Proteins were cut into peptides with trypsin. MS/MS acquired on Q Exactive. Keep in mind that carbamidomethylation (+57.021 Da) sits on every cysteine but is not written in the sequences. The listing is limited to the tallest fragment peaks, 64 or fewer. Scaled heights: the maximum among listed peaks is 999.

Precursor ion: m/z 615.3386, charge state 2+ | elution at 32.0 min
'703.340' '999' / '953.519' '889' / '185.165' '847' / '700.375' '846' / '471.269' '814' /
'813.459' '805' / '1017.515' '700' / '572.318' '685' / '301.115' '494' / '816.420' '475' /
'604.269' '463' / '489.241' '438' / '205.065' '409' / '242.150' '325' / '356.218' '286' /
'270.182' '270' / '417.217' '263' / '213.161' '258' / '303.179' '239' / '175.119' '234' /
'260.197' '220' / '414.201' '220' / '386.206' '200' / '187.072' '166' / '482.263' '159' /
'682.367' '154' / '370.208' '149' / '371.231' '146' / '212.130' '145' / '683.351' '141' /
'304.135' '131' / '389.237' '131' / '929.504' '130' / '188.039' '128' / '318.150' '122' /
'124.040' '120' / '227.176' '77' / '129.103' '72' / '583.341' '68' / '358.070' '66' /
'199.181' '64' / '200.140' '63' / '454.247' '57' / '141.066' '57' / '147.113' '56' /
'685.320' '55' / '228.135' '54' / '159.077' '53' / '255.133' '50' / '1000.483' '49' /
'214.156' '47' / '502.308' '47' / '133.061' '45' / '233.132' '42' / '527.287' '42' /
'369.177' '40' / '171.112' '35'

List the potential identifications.
LVGM(ox)IQTPAQR 0.99

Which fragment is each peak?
{"175.119": "y1", "185.165": "a2", "205.065": "int(GM(ox))", "213.161": "b2", "214.156": "int(IQ-CO)", "242.150": "int(IQ)", "270.182": "b3", "303.179": "y2", "304.135": "int(VGM(ox))", "318.150": "int(GM(ox)I)", "417.217": "b4", "454.247": "y4-NH3", "471.269": "y4", "572.318": "y5", "583.341": "precursor-CH4SO 2+", "682.367": "y6-H2O", "683.351": "y6-NH3", "700.375": "y6", "813.459": "y7", "953.519": "y9-CH4SO", "1000.483": "y9-NH3", "1017.515": "y9"}

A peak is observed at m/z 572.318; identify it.
The ion y5 accounts for m/z 572.318: the last 5 residues (TPAQR), charge 1+.

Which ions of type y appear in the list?
y1, y2, y4, y5, y6, y7 and y9.